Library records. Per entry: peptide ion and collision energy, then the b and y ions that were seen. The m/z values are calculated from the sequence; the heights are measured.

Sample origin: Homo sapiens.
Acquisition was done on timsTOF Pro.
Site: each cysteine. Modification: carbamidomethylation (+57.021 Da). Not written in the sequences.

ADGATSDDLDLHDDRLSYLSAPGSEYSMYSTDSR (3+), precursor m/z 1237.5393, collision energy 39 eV
1238.499 = 100% [y10]; 244.093 = 96% [b3]; 1116.506 = 94% [b21^2+]; 728.321 = 88% [y6]; 1037.472 = 74% [b19^2+]; 315.130 = 69% [b4];
733.263 = 69% [b8]; 846.348 = 67% [b9]; 618.237 = 61% [b7]; 262.151 = 55% [y2]; 1109.457 = 46% [y9]; 565.258 = 45% [y5];
740.306 = 45% [y13^2+]; 859.361 = 44% [y7]; 1193.543 = 42% [b23^2+]; 1382.553 = 30% [y12]

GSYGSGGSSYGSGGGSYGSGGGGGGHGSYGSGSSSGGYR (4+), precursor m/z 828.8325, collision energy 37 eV
850.854 = 100% [y20^2+]; 736.811 = 81% [y16^2+]; 457.702 = 79% [y10^2+]; 1076.439 = 75% [y25^2+]; 1104.950 = 68% [y26^2+]; 894.370 = 65% [y21^2+];
653.253 = 59% [b8]; 713.321 = 58% [y7]; 395.204 = 52% [y3]; 740.285 = 51% [b9]; 452.178 = 45% [b5]; 922.881 = 45% [y22^2+];
1004.412 = 42% [y23^2+]; 539.257 = 41% [y5]; 770.343 = 39% [y8]; 822.343 = 39% [y19^2+]; 626.289 = 37% [y6]; 1047.928 = 34% [y24^2+];
1133.461 = 32% [y27^2+]; 903.348 = 29% [b10]; 914.396 = 24% [y10]; 857.375 = 19% [y9]

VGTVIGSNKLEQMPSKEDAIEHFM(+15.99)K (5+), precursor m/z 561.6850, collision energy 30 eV
974.961 = 100% [y16^2+]; 503.737 = 99% [y8^2+]; 578.276 = 80% [y4]; 357.213 = 79% [b4]; 918.419 = 76% [y15^2+]; 789.868 = 75% [y13^2+];
258.145 = 73% [b3]; 724.348 = 66% [y12^2+]; 679.361 = 57% [b13^2+]; 707.318 = 57% [y5]; 568.258 = 50% [y9^2+]; 294.148 = 45% [y2];
1006.466 = 39% [y8]; 675.822 = 35% [y11^2+]; 441.217 = 34% [y3]; 1135.509 = 31% [y9]; 835.451 = 29% [b16^2+]; 891.439 = 27% [y7];
820.402 = 18% [y6]; 1447.689 = 18% [y12]

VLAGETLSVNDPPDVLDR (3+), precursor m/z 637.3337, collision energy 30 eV
714.378 = 100% [y6]; 406.219 = 75% [y7^2+]; 213.160 = 63% [b2]; 284.197 = 46% [b3]; 811.431 = 45% [y7]; 984.536 = 42% [b10];
502.298 = 41% [y4]; 357.693 = 38% [y6^2+]; 463.733 = 36% [y8^2+]; 617.325 = 35% [y5]; 926.458 = 35% [y8]; 870.493 = 32% [b9];
1040.501 = 28% [y9]; 403.230 = 27% [y3]; 684.393 = 25% [b7]; 905.963 = 25% [y17^2+]; 470.261 = 25% [b5]; 1099.563 = 19% [b11];
571.309 = 11% [b6]; 771.425 = 5% [b8]

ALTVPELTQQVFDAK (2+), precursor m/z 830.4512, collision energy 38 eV
286.176 = 100% [b3]; 385.245 = 55% [b4]; 1275.658 = 52% [y11]; 480.245 = 44% [y4]; 579.314 = 39% [y5]; 1081.589 = 34% [b10];
936.479 = 33% [y8]; 1327.726 = 29% [b12]; 707.372 = 29% [y6]; 611.340 = 25% [b6]; 333.177 = 23% [y3]; 835.431 = 21% [y7];
1049.563 = 21% [y9]; 1178.605 = 21% [y10]; 724.424 = 12% [b7]

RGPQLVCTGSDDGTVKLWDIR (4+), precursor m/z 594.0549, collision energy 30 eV
439.241 = 100% [b4]; 465.282 = 95% [y7^2+]; 552.325 = 88% [b5]; 276.666 = 68% [b5^2+]; 288.203 = 65% [y2]; 731.370 = 63% [y13^2+];
861.909 = 57% [y15^2+]; 651.394 = 54% [b6]; 326.200 = 53% [b6^2+]; 830.488 = 50% [y6]; 911.444 = 48% [y16^2+]; 601.830 = 44% [y10^2+];
544.317 = 39% [y9^2+]; 311.183 = 38% [b3]; 702.859 = 37% [y12^2+]; 403.230 = 36% [y3]; 589.309 = 36% [y4]; 702.393 = 34% [y5];
929.557 = 30% [y7]; 781.894 = 28% [y14^2+]; 1087.626 = 27% [y9]; 811.424 = 22% [b7]; 1030.604 = 22% [y8]; 659.344 = 21% [y11^2+];
1317.680 = 5% [y11]